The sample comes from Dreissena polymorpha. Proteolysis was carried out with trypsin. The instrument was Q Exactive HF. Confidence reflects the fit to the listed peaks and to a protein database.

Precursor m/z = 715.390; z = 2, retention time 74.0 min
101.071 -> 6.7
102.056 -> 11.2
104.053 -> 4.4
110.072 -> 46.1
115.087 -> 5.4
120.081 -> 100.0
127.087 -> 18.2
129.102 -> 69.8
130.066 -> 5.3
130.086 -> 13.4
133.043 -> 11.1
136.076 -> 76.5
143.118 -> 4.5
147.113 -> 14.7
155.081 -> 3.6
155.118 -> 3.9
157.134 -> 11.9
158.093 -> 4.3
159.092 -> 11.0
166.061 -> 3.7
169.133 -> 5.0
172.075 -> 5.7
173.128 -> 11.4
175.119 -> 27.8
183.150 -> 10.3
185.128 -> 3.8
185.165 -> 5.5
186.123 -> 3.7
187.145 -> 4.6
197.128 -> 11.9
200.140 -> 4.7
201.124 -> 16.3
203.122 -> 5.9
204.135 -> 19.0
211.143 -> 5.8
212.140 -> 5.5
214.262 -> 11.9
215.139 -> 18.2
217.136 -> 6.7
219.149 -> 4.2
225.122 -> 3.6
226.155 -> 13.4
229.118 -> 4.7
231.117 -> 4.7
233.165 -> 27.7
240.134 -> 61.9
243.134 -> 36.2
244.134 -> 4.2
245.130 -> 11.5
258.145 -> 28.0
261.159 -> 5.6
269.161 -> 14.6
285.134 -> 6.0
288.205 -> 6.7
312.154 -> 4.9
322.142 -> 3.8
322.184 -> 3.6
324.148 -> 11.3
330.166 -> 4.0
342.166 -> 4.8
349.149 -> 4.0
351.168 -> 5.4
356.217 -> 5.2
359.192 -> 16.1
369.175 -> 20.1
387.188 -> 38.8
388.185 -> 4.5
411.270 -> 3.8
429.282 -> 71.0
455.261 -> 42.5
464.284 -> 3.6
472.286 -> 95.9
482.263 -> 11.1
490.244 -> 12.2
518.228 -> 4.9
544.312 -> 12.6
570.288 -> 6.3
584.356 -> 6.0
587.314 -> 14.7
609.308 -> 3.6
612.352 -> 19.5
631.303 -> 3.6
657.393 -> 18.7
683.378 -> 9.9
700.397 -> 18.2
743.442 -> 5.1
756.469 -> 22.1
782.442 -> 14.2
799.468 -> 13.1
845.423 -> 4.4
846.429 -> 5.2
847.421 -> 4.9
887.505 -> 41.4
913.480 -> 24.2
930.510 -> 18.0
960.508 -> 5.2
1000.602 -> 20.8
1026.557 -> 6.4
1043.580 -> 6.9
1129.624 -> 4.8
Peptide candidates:
#1 GSLEIMVLDPK[+43.0058]GK - 0.90
Calculated monoisotopic mass: 1428.7647 Da; Intensity explained: 39%; Cleavages seen: 9 of 12; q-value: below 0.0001; From protein: Uncharacterized protein (DPMN_118122, A0A9D4JN80); Protein positions: 87-99; Taxon: Dreissena polymorpha; Observed mass: 1428.765 Da
Annotated peaks: 102.06 -> imm(E), 104.05 -> imm(M), 129.10 -> y1-H2O, 130.09 -> y1-NH3, 147.11 -> y1, 186.12 -> y2-H2O, 204.14 -> y2, 240.13 -> b3-H2O, 258.15 -> b3, 312.15 -> internal SLE-H2O, 330.17 -> internal SLE, 356.22 -> internal LEI, 359.19 -> a4, 369.18 -> b4-H2O, 387.19 -> b4, 455.26 -> y4-NH3, 472.29 -> y4, 482.26 -> b5-H2O, 570.29 -> y5-NH3, 587.31 -> y5, 631.30 -> b6, 683.38 -> y6-NH3, 700.40 -> y6, 782.44 -> y7-NH3, 799.47 -> y7, 913.48 -> y8-NH3, 930.51 -> y8, 1026.56 -> y9-NH3, 1043.58 -> y9